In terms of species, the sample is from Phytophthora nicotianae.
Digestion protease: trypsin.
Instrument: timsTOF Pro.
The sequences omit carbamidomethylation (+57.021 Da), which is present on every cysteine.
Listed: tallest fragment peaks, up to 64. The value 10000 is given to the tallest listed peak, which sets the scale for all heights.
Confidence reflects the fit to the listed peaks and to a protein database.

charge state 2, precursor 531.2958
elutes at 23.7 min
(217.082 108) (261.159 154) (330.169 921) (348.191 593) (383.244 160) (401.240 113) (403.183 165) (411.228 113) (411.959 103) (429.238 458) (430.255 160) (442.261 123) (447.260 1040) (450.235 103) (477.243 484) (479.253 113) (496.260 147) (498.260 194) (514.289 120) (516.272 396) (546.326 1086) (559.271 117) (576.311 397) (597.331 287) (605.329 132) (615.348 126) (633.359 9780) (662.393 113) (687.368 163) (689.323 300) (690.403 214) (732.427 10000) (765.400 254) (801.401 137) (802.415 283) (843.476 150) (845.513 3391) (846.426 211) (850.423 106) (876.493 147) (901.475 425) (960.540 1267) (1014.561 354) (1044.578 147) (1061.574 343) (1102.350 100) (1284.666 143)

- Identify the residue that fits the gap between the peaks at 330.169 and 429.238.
  A difference of 99.069 is observed; it matches valine (V), residue mass 99.068.

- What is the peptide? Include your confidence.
  TDIVSVVSGGK
Match confidence: 0.99

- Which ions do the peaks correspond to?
  261.159 [y3 +GGK], 348.191 [y4 +S], 447.260 [y5 +V], 546.326 [y6 +V], 633.359 [y7 +S], 732.427 [y8 +V], 845.513 [y9 +I], 960.540 [y10 +D], 217.082 [b2 +TD], 330.169 [b3 +I], 429.238 [b4 +V], 516.272 [b5 +S], 615.348 [y7-H2O], 411.228 [b4-H2O], 498.260 [b5-H2O], 597.331 [b6-H2O], 401.240 [a4]

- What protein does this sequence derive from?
  Transmembrane protein (AM587_10009945, W2HJY0), residues 22 to 32 (shared; other genes: 1).

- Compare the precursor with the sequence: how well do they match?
  Referenced to the computed m/z of 531.2955, the error is +0.6 ppm.

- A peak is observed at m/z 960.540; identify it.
  mz=960.540; ion=y10; description=the last 10 residues (DIVSVVSGGK), charge 1+

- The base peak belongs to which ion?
  m/z 732.427 represents y8, namely the last 8 residues (VSVVSGGK), charge 1+.